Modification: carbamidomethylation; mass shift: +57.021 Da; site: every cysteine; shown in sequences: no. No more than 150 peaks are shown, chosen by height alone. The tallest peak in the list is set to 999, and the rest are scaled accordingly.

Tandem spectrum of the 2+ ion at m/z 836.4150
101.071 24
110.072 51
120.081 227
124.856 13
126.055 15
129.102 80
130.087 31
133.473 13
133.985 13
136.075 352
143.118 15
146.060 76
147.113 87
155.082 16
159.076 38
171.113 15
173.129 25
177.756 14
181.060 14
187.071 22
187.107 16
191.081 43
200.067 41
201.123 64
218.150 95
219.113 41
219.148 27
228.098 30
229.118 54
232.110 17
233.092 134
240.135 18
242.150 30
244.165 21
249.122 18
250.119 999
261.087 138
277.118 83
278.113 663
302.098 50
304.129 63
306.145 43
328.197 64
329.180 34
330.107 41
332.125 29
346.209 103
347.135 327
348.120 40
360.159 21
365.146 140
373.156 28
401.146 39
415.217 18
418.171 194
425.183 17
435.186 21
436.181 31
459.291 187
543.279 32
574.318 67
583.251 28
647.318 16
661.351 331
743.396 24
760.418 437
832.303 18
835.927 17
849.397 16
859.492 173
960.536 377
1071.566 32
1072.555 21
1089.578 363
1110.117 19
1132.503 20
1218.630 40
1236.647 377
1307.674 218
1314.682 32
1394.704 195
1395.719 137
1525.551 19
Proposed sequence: NYSAFETVVSDLQAK
Probability: 99%
Error: +0.2 ppm
Share of listed intensity explained: 86%
Backbone bonds with an ion: 13 of 14
From protein: Si:dkeyp-113d7.4 protein (krt1-19e, Q1JQ08)
Protein's organism: Danio rerio
Neutral mass: 1670.815 Da
Order not shown by the fragments: N1-Y2
Marked peaks: 101.071 immonium Q | 120.081 immonium F | 129.102 y1-H2O | 130.087 y1-NH3 | 136.075 immonium Y | 147.113 y1 | 159.076 int. SA | 187.107 int. VS | 201.123 y2-NH3 | 218.150 y2 | 219.113 int. AF | 229.118 int. DL | 242.150 int. LQ | 249.122 int. FE-CO | 250.119 a2 | 261.087 b2-NH3 | 277.118 int. FE | 278.113 b2 | 306.145 int. SAF | 328.197 y3-H2O | 329.180 y3-NH3 | 346.209 y3 | 347.135 b3-H2O | 348.120 b3-NH3 | 365.146 b3 | 415.217 int. VSDL | 418.171 b4-H2O | 435.186 int. SAFE | 436.181 b4 | 459.291 y4 | 574.318 y5 | 583.251 b5 | 661.351 y6 | 743.396 y7-NH3 | 760.418 y7 | 859.492 y8 | 960.536 y9 | 1071.566 y10-H2O | 1072.555 y10-NH3 | 1089.578 y10 | 1218.630 y11-H2O | 1236.647 y11 | 1307.674 y12 | 1394.704 y13 | 1395.719 y13 iso1

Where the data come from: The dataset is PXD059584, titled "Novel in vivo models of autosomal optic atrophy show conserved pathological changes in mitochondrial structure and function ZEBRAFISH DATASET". This sample is of Danio rerio origin. Recorded for this sample: material: larval heads. enzyme=trypsin. Measurements were performed with Q Exactive as the instrument. Fragment peaks have been charge-reduced to 1+ wherever their charge could be determined.